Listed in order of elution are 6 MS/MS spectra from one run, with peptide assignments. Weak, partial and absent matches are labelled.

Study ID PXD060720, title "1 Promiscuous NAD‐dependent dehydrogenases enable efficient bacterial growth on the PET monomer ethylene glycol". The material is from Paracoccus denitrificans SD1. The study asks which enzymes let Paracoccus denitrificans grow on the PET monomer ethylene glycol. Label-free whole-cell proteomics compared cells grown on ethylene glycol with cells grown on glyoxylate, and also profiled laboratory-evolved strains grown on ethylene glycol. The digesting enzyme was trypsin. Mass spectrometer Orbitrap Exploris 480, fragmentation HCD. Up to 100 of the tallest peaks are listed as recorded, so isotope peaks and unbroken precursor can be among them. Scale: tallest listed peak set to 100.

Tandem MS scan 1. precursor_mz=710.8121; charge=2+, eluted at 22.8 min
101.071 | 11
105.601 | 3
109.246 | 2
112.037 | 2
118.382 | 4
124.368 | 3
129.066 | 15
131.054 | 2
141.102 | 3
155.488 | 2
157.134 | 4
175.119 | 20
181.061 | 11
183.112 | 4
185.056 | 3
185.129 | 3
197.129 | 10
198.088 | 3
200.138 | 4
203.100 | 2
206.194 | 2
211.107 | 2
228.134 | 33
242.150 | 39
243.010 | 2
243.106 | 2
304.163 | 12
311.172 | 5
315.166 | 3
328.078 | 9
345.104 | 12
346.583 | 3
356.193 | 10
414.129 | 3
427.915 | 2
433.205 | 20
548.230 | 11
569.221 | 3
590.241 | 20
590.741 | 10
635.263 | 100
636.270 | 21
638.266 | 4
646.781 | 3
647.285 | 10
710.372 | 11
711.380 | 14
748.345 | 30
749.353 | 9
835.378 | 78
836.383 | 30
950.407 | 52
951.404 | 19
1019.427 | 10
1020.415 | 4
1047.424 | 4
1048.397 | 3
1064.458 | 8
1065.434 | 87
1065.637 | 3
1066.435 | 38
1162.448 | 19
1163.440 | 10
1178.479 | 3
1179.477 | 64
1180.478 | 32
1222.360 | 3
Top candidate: IAGAGQDWGEM[+15.9949]GGR - 0.45; or something unlisted - 0.55
Measured neutral mass: 1419.610 Da
Ions assigned: 101.071 immonium Q, 157.134 a2+, 175.119 y1+, 185.129 b2+, 242.150 b3+, 590.241 y11++, 590.741 y11++ isotope, 1162.448 y11-NH3+, 1179.477 y11+, 1180.478 y11+ isotope
Apparently also in the isolation window: GALNNDSISDEER [z=2] - 129.066 b2+, 304.163 y2+, 356.193 b4+, 433.205 y3+, 548.230 y4+, 635.263 y5+, 748.345 y6+, 835.378 y7+, 950.407 y8+

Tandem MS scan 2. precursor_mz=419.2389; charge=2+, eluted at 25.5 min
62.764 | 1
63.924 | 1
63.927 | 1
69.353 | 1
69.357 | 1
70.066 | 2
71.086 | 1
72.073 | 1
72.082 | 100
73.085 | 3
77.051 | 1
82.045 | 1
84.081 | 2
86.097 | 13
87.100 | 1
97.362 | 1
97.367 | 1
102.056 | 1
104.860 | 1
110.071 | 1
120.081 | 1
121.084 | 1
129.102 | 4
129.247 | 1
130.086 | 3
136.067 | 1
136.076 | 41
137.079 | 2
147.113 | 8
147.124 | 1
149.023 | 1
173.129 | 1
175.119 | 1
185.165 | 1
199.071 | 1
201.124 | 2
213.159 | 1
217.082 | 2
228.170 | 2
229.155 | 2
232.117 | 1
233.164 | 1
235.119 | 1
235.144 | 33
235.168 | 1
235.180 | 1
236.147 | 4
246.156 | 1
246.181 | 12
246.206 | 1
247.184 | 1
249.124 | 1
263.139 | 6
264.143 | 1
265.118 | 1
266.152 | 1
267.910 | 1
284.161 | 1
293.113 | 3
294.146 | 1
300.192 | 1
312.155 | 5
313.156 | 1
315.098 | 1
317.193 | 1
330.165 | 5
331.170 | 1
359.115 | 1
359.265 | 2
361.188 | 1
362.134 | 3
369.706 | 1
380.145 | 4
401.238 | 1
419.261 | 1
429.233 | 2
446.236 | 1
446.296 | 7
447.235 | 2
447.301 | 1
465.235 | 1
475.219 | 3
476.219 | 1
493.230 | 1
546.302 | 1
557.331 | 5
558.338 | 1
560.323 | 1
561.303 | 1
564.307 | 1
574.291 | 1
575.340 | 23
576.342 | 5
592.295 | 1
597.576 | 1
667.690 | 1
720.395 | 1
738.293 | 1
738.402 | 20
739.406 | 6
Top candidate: VYESIVK - 0.99
PTMs: none
Molecular formula: C39H64N8O12
Calculated monoisotopic mass: 836.4644 Da
Mass error: -1.3 ppm
Species: Paracoccus denitrificans
Measured neutral mass: 836.463 Da
Order not fixed by the main ion series: none
Ions assigned: 72.082 immonium V, 73.085 immonium V isotope, 84.081 immonium K-NH3, 86.097 immonium L/I, 87.100 immonium L/I isotope, 102.056 immonium E, 129.102 y1-H2O+, 130.086 y1-NH3+, 136.076 immonium Y, 137.079 immonium Y isotope, 147.113 y1+, 173.129 int. SI-CO, 185.165 int. IV-CO, 199.071 int. ES-H2O, 201.124 int. SI, 213.159 int. IV, 217.082 int. ES, 228.170 y2-H2O+, 229.155 y2-NH3+, 235.144 a2+, 236.147 a2+ isotope, 246.181 y2+, 247.184 y2+ isotope, 263.139 b2+, 264.143 b2+ isotope, 265.118 int. YE-CO, 293.113 int. YE, 300.192 int. SIV, 312.155 int. ESI-H2O, 313.156 int. ESI-H2O isotope, 330.165 int. ESI, 331.170 int. ESI isotope, 359.265 y3+, 361.188 y6-NH3++, 362.134 int. YES-H2O, 369.706 y6++, 380.145 int. YES, 429.233 int. ESIV, 446.296 y4+, 447.301 y4+ isotope, 493.230 int. YESI, 557.331 y5-H2O+, 558.338 y5-H2O+ isotope, 564.307 a5+, 574.291 b5-H2O+, 575.340 y5+, 576.342 y5+ isotope, 592.295 b5+, 720.395 y6-H2O+, 738.402 y6+, 739.406 y6+ isotope

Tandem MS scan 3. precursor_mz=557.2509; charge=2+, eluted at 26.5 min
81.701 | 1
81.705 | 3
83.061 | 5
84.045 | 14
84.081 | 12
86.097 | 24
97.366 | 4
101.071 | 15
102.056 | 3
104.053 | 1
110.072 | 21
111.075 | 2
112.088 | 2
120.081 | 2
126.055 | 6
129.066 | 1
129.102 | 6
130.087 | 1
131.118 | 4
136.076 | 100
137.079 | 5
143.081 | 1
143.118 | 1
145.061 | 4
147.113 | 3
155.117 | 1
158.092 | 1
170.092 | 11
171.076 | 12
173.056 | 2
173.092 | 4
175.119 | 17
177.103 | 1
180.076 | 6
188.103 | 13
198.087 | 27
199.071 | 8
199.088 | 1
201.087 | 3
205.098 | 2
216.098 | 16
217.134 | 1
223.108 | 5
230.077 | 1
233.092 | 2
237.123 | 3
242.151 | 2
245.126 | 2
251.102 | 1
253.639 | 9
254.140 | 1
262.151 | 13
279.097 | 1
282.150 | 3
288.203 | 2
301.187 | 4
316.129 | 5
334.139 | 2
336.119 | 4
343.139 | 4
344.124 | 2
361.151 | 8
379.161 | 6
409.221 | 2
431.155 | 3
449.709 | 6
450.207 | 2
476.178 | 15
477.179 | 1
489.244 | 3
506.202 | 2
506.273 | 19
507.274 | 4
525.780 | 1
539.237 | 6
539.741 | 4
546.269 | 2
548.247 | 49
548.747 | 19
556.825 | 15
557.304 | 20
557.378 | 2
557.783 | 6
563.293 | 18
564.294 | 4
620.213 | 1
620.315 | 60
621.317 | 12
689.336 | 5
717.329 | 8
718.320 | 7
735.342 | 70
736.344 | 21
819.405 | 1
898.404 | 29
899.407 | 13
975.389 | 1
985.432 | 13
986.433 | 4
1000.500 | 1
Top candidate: QSYDGGPFSR - 0.99
PTMs: none
Molecular formula: C48H68N14O17
Calculated monoisotopic mass: 1112.4887 Da
Mass error: -1.3 ppm
Species: Paracoccus denitrificans
Measured neutral mass: 1112.487 Da
Order not fixed by the main ion series: none
Ions assigned: 84.045 immonium Q-NH3, 101.071 a1+, 112.088 immonium R-NH3, 120.081 immonium F, 136.076 immonium Y, 137.079 immonium Y isotope, 145.061 int. DG-CO, 158.092 y1-NH3+, 173.056 int. DG, 175.119 y1+, 188.103 a2+, 198.087 b2-H2O+, 199.071 b2-NH3+, 216.098 b2+, 223.108 int. SY-CO, 230.077 int. DGG, 233.092 int. SY-H2O, 245.126 y2-NH3+, 251.102 int. SY, 262.151 y2+, 279.097 int. YD, 282.150 y5++, 336.119 int. YDG, 361.151 b3-H2O+, 379.161 b3+, 409.221 y3+, 449.709 y8++, 450.207 y8++ isotope, 476.178 b4-H2O+, 477.179 b4-H2O+ isotope, 489.244 y4-NH3+, 506.273 y4+, 507.274 y4+ isotope, 546.269 y5-NH3+, 548.247 prec-H2O++, 548.747 prec-H2O++ isotope, 563.293 y5+, 564.294 y5+ isotope, 620.315 y6+, 621.317 y6+ isotope, 717.329 y7-H2O+, 718.320 y7-NH3+, 735.342 y7+, 736.344 y7+ isotope, 898.404 y8+, 899.407 y8+ isotope, 985.432 y9+, 986.433 y9+ isotope

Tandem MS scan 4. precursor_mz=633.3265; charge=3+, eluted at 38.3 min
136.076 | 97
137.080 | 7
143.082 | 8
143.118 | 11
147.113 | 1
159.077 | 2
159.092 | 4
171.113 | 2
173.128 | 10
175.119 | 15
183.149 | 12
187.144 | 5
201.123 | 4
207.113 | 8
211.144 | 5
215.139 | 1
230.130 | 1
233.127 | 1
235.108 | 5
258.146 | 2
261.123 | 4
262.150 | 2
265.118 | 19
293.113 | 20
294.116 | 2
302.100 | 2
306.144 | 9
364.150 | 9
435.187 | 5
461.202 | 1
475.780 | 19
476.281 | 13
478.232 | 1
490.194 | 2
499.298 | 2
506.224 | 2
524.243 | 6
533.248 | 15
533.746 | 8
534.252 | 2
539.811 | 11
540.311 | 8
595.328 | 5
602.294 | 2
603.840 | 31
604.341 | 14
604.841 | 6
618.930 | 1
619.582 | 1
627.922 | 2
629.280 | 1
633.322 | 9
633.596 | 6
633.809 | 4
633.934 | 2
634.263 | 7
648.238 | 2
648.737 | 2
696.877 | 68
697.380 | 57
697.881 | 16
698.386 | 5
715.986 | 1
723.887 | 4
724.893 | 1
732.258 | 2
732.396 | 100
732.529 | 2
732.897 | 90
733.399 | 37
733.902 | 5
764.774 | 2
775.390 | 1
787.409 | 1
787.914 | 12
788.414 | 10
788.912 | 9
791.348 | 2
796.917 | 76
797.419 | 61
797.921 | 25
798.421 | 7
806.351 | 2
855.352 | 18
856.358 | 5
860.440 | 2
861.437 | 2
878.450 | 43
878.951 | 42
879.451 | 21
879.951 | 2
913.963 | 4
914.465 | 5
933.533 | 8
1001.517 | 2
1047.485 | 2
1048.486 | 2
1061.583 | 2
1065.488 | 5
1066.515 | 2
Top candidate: AAYEAWQQPRPTPGAVR - 0.99
PTMs: none
Molecular formula: C85H128N26O24
Calculated monoisotopic mass: 1896.9595 Da
Mass error: -1.0 ppm
Species: Paracoccus denitrificans
Measured neutral mass: 1896.958 Da
Order not fixed by the main ion series: P9-T12, P13-V16
Ions assigned: 136.076 immonium Y, 137.080 immonium Y isotope, 143.082 b2+, 143.118 int. AV-CO, 159.092 immonium W, 171.113 int. AV, 175.119 y1+, 207.113 int. AY-CO, 235.108 int. AY, 265.118 int. YE-CO, 293.113 int. YE, 294.116 int. YE isotope, 306.144 b3+, 364.150 int. AYE, 435.187 b4+, 475.780 y9++, 476.281 y9++ isotope, 478.232 a5+, 499.298 y5+, 506.224 b5+, 539.811 y10++, 540.311 y10++ isotope, 595.328 y11-NH3++, 603.840 y11++, 604.341 y11++ isotope, 604.841 y11++ 2nd isotope, 633.322 prec+++, 696.877 y12++, 697.380 y12++ isotope, 697.881 y12++ 2nd isotope, 698.386 y12++ 3rd isotope, 723.887 y13-NH3++, 732.396 y13++, 732.897 y13++ isotope, 733.399 y13++ 2nd isotope, 733.902 y13++ 3rd isotope, 787.914 y14-H2O++, 788.414 y14-H2O++ isotope, 788.912 y14-H2O++ 2nd isotope, 796.917 y14++, 797.419 y14++ isotope, 797.921 y14++ 2nd isotope, 798.421 y14++ 3rd isotope, 878.450 y15++, 878.951 y15++ isotope, 879.451 y15++ 2nd isotope, 879.951 y15++ 3rd isotope, 913.963 y16++, 914.465 y16++ isotope, 933.533 y9-NH3+, 1061.583 y10-NH3+

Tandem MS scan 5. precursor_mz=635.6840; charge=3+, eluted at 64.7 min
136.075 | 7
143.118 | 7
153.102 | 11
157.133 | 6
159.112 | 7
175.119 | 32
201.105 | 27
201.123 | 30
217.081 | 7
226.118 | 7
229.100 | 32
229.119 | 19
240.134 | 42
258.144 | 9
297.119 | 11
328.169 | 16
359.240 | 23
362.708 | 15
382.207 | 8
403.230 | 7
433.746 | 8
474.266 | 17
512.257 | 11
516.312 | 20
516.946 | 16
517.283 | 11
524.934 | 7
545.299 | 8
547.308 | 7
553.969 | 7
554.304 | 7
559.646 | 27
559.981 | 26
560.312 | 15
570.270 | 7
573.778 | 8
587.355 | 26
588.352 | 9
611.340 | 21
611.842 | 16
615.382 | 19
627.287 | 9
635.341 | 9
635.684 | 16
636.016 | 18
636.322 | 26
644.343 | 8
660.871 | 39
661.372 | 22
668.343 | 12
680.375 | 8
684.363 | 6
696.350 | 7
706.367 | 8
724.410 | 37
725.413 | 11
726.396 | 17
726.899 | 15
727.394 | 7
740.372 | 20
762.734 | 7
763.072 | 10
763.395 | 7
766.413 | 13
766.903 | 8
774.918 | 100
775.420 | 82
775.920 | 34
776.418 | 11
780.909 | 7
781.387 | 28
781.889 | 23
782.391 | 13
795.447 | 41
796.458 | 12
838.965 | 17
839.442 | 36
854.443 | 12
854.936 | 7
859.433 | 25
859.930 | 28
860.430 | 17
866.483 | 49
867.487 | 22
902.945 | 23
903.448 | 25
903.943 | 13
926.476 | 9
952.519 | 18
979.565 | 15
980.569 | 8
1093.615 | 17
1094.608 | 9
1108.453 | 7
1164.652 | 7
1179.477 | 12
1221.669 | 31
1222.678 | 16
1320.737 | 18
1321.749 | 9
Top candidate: VEKPMVGANLAAHLDALR - 0.99
PTMs: none
Molecular formula: C83H141N25O24S
Calculated monoisotopic mass: 1904.0302 Da
Mass error: -0.0 ppm
Species: Paracoccus denitrificans
Measured neutral mass: 1904.030 Da
Order not fixed by the main ion series: V1-E2, A16-L17
Ions assigned: 175.119 y1+, 201.105 int. PM-CO, 201.123 a2+, 229.100 int. PM, 229.119 b2+, 240.134 int. EK-H2O, 258.144 int. EK, 328.169 int. PMV, 359.240 y3+, 362.708 y6++, 433.746 y8++, 474.266 y4+, 516.946 y15+++, 517.283 y15+++ isotope, 547.308 y10++, 559.646 y16+++, 559.981 y16+++ isotope, 560.312 y16+++ 2nd isotope, 570.270 int. PMVGAN, 587.355 y5+, 611.340 y12++, 611.842 y12++ isotope, 635.684 prec+++, 636.016 prec+++ isotope, 660.871 y13++, 661.372 y13++ isotope, 724.410 y6+, 725.413 y6+ isotope, 726.396 y14++, 726.899 y14++ isotope, 727.394 y14++ 2nd isotope, 766.413 y15-NH3++, 774.918 y15++, 775.420 y15++ isotope, 775.920 y15++ 2nd isotope, 776.418 y15++ 3rd isotope, 795.447 y7+, 838.965 y16++, 866.483 y8+, 867.487 y8+ isotope, 926.476 b9+, 979.565 y9+, 980.569 y9+ isotope, 1093.615 y10+, 1094.608 y10+ isotope, 1164.652 y11+, 1221.669 y12+, 1222.678 y12+ isotope, 1320.737 y13+, 1321.749 y13+ isotope
Apparently also in the isolation window: QQGLLASHFATTPTHLVLDEAHR [z=4] - 512.257 y4+, 627.287 y5+, 740.372 y6+, 839.442 y7+, 952.519 y8+

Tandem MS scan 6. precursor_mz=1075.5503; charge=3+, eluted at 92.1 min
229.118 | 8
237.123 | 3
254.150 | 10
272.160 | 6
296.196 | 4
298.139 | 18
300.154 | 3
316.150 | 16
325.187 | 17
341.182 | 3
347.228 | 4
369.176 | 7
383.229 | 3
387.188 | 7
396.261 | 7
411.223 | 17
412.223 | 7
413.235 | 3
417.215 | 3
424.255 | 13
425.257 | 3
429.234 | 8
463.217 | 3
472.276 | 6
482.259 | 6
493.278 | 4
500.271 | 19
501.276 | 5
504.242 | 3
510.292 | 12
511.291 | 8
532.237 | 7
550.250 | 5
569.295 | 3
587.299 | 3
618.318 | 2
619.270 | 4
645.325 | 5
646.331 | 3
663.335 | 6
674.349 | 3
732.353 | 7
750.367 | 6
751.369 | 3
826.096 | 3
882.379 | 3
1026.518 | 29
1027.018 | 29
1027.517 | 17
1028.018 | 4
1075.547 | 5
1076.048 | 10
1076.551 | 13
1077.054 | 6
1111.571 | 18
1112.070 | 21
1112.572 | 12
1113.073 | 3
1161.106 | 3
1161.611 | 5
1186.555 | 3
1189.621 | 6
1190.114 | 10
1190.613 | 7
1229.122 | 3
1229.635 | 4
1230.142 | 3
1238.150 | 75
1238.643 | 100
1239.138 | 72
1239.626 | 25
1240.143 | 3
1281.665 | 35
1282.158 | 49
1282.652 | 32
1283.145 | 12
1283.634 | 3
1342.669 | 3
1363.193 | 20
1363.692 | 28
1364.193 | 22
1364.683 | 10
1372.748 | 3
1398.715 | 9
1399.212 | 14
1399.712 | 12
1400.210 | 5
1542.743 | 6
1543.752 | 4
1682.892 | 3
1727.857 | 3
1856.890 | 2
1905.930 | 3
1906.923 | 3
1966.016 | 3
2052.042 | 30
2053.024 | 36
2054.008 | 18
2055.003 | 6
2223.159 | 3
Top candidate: DLSLAYSPGVAVPVEAIAERPETAYDYTVK - 0.99
PTMs: none
Molecular formula: C146H226N34O48
Calculated monoisotopic mass: 3223.6289 Da
Mass error: +0.1 ppm
Species: Paracoccus denitrificans
Measured neutral mass: 3223.629 Da
Order not fixed by the main ion series: D1-L2, A11-V12, P13-I17, A18-E19, P21-D26, T28-K30
Ions assigned: 229.118 b2+, 254.150 int. PGV, 272.160 int. SLA, 296.196 int. VPV, 298.139 b3-H2O+, 300.154 int. VEA, 316.150 b3+, 325.187 int. PGVA, 341.182 int. SPGV, 347.228 y3+, 411.223 b4-H2O+, 412.223 b4-H2O+ isotope, 424.255 int. PGVAV, 425.257 int. PGVAV isotope, 429.234 b4+, 472.276 a5+, 482.259 b5-H2O+, 500.271 b5+, 501.276 b5+ isotope, 510.292 y4+, 511.291 y4+ isotope, 645.325 b6-H2O+, 646.331 b6-H2O+ isotope, 663.335 b6+, 732.353 b7-H2O+, 750.367 b7+, 751.369 b7+ isotope, 1026.518 y18++, 1027.018 y18++ isotope, 1027.517 y18++ 2nd isotope, 1028.018 y18++ 3rd isotope, 1075.547 prec+++, 1111.571 y20++, 1112.070 y20++ isotope, 1112.572 y20++ 2nd isotope, 1113.073 y20++ 3rd isotope, 1161.106 y21++, 1161.611 y21++ isotope, 1186.555 y10+, 1189.621 y22++, 1190.114 y22++ isotope, 1190.613 y22++ 2nd isotope, 1229.122 y23-H2O++, 1238.150 y23++, 1238.643 y23++ isotope, 1239.138 y23++ 2nd isotope, 1281.665 y24++, 1282.158 y24++ isotope, 1282.652 y24++ 2nd isotope, 1283.145 y24++ 3rd isotope, 1342.669 y11+, 1363.193 y25++, 1363.692 y25++ isotope, 1364.193 y25++ 2nd isotope, 1364.683 y25++ 3rd isotope, 1398.715 y26++, 1399.212 y26++ isotope, 1399.712 y26++ 2nd isotope, 1400.210 y26++ 3rd isotope, 1542.743 y13+, 1543.752 y13+ isotope, 1682.892 b17+, 2052.042 y18+